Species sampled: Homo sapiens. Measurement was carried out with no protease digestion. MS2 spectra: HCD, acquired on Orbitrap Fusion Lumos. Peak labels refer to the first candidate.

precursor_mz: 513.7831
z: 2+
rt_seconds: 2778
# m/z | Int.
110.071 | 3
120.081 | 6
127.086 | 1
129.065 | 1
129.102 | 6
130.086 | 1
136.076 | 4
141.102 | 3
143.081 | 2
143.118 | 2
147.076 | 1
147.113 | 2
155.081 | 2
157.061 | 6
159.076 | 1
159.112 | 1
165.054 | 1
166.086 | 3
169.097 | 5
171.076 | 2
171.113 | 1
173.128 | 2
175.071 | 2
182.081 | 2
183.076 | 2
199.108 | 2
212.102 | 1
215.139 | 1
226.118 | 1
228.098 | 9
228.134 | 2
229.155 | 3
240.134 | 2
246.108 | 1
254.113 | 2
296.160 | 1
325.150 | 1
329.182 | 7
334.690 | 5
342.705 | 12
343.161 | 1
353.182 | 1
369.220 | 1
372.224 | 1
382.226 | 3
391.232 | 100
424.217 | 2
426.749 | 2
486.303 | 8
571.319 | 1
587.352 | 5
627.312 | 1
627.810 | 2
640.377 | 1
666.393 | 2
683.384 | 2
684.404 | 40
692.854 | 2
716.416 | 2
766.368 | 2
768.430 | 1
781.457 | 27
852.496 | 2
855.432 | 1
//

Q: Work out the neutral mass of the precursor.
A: That works out to 1025.552 Da: (m/z − 1.00728) × 2.

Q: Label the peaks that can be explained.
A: 486.30 = y4; 587.35 = y5; 684.40 = y6; 342.71 = y6^2; 781.46 = y7; 391.23 = y7^2; 852.50 = y8; 426.75 = y8^2; 175.07 = b2; 246.11 = b3; 343.16 = b4; 372.22 = y3-NH3; 666.39 = y6-H2O; 382.23 = y7-H2O^2; 157.06 = b2-H2O; 228.10 = b3-H2O; 325.15 = b4-H2O; 147.08 = a2; 141.10 = int AP-CO; 159.08 = int SA; 169.10 = int AP; 171.11 = int PT-CO; 199.11 = int PT; 296.16 = int PPT; 353.18 = int SAPP

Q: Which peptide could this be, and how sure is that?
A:
1) SSAPPTPTRL (99%)

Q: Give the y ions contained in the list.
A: y4, y5, y6, y7 and y8.

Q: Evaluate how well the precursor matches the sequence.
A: The expected m/z is 513.7826, making the error +1.1 ppm.

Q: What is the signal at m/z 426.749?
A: The ion observed at m/z 426.749 is y8^2. It represents the last 8 residues (APPTPTRL), charge 2+.

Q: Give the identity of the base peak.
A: It is y7^2 at m/z 391.232: the last 7 residues (PPTPTRL), charge 2+.